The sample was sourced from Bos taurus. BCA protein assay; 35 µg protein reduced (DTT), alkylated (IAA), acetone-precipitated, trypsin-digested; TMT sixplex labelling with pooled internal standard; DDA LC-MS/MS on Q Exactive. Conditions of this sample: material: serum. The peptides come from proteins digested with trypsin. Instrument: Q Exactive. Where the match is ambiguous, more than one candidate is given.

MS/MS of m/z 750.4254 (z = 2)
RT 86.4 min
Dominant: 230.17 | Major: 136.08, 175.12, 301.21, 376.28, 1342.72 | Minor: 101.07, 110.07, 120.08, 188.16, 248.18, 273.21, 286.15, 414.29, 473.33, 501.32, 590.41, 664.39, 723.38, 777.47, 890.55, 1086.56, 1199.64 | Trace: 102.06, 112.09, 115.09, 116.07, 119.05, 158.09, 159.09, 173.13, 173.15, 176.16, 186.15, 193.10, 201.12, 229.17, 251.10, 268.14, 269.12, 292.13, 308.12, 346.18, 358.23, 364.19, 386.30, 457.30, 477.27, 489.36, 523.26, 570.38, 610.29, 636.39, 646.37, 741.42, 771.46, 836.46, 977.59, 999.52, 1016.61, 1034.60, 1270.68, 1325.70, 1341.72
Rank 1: [TMT6plex]-AISYLISGYQR
Conf.: very strong, 99%
Modified residues: a TMT 6/10/11-plex tag on the N-terminus; Theoretical neutral mass: 1498.8347 Da; Bond coverage: 9 of 10; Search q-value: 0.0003; Protein: Pregnancy zone protein (LOC506828, F1MJK3); Protein's organism: Bos taurus; Precursor neutral mass: 1498.836 Da; Residues the ladder does not order: Y9-Q10
Fragment assignments: y1 at 175.12 | y4 at 523.26 | y5 at 610.29 | y6 at 723.38 | y7 at 836.46 | y8 at 999.52 | y9 at 1086.56 | y10 at 1199.64 | b1 at 301.21 | b2 at 414.29 | b3 at 501.32 | b4 at 664.39 | b5 at 777.47 | b6 at 890.55 | b7 at 977.59 | b8 at 1034.60 | y1-NH3 at 158.09 | y2-NH3 at 286.15 | b4-H2O at 646.37 | b8-H2O at 1016.61 | a1 at 273.21 | a2 at 386.30 | a3 at 473.33 | a4 at 636.39 | parent-H2O++ at 741.42 | int(IS-CO) at 173.13 | int(IS) at 201.12 | int(SY) at 251.10 | int(YQ) at 292.13 | int(SGY) at 308.12 | int(ISY-H2O) at 346.18 | int(ISY) at 364.19 | int(ISYL) at 477.27 | Q immonium at 101.07 | R-NH3 immonium at 112.09 | Y immonium at 136.08 | tag ion at 230.17